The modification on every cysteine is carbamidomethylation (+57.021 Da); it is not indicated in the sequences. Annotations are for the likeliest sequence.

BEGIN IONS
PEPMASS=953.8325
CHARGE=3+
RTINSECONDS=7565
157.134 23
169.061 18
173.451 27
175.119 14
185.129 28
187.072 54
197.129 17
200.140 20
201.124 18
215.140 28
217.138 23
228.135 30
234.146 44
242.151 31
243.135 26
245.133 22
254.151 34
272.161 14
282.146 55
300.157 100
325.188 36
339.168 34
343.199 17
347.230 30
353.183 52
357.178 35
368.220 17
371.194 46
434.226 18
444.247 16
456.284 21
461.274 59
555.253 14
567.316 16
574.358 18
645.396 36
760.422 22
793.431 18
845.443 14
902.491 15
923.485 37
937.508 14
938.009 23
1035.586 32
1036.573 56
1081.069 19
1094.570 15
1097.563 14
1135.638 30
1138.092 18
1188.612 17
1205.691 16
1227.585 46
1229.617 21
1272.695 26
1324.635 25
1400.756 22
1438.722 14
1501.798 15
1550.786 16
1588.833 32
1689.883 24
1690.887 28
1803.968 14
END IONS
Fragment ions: 157.134 (internal LA-CO), 169.061 (b2-H2O+), 185.129 (internal LA), 187.072 (b2+), 197.129 (internal LT-H2O), 200.140 (internal IN-CO), 201.124 (internal LS), 215.140 (internal LT), 228.135 (internal IN), 234.146 (y2+), 242.151 (internal GLA), 272.161 (a3+), 282.146 (b3-H2O+), 300.157 (b3+), 343.199 (a4+), 347.230 (y3+), 353.183 (b4-H2O+), 371.194 (b4+), 444.247 (y4-NH3+), 461.274 (y4+), 567.316 (b6-H2O+), 574.358 (y5+), 645.396 (y6+), 760.422 (y7+), 845.443 (y16++), 923.485 (y8+), 937.508 (y18++), 938.009 (y18++ isotope), 1036.573 (y9+), 1135.638 (y10+), 1138.092 (y22++), 1188.612 (y23++), 1272.695 (y11+), 1400.756 (y13+), 1501.798 (y14+), 1588.833 (y15+), 1689.883 (y16+), 1690.887 (y16+ isotope)
Call: EGLALTN[Deamidated]GTQALTSTGAHVLYDAINLSK
Probability: 80%
Other possibilities: EGLALTNGTQ[Deamidated]ALTSTGAHVLYDAINLSK (confidence 15%)
Protein: Histidine ammonia-lyase 1 (hutH1, Q8RFC2)
Protein positions: 195-222
Organism: Fusobacterium nucleatum

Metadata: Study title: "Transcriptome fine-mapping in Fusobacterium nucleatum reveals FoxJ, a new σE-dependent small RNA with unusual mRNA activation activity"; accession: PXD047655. Sample species: Fusobacterium nucleatum subsp. nucleatum ATCC 23726. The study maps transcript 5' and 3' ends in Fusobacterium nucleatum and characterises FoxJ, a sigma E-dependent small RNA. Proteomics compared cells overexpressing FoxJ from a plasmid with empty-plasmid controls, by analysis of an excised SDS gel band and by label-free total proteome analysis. Conditions of this sample: strain: ATCC 23726; material: cells; genome: NZ_CP028109.1. Proteins were subjected to digestion with trypsin. The peptide ions were fragmented by HCD; the mass spectrometer was Orbitrap Fusion.